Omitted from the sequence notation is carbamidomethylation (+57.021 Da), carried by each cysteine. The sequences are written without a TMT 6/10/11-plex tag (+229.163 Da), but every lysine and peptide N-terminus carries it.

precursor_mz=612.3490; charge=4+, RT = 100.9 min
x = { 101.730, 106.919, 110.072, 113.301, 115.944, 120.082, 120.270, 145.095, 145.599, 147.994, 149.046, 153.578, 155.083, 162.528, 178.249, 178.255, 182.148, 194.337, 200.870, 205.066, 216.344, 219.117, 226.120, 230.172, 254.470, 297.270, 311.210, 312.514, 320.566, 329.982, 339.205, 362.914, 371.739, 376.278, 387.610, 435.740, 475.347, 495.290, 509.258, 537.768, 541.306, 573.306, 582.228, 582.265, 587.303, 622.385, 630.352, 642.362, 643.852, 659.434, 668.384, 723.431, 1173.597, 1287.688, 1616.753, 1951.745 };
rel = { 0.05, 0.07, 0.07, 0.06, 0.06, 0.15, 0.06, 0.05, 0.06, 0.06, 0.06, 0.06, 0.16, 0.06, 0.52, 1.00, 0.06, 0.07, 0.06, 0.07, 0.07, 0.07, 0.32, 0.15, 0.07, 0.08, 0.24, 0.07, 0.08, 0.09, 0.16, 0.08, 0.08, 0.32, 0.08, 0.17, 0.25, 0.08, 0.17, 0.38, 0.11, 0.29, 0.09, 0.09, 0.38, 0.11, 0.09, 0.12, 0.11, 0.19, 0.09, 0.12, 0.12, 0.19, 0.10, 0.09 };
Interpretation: QHFLDM[+15.9949]GVIPGAIVTM[+15.9949]VK
Confidence: almost certain, 99%
PTMs: oxidation on M6 and oxidation on M16
Theoretical neutral mass: 2445.3530 Da
Mass error: +5.7 ppm
Organism: Desulfitobacterium hafniense
Measured neutral mass: 2445.367 Da
Order not fixed by the main ion series: Q1-H2, L4-D5, P10-V14
Matched peaks: 376.278: y1, 475.347: y2, 622.385: y3, 723.431: y4, 495.290: b2, 642.362: b3, 435.740: b5++, 509.258: b6++, 537.768: b7++, 1173.597: b8, 587.303: b8++, 643.852: b9++, 659.434: y4-CH4SO, 226.120: int PGA, 339.205: int IPGA, 110.072: immonium H, 120.082: immonium F, 230.172: whole tag

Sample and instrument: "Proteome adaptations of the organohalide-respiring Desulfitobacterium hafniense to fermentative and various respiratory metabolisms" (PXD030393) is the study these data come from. The sample was taken from Desulfitobacterium hafniense DCB-2. Conditions of this sample: strain: DCB-2; material: cells; extract: OFF-Gel peptide fraction; fraction: 09. Digestion was done with trypsin. Instrument = Orbitrap Fusion Lumos; fragmentation = HCD.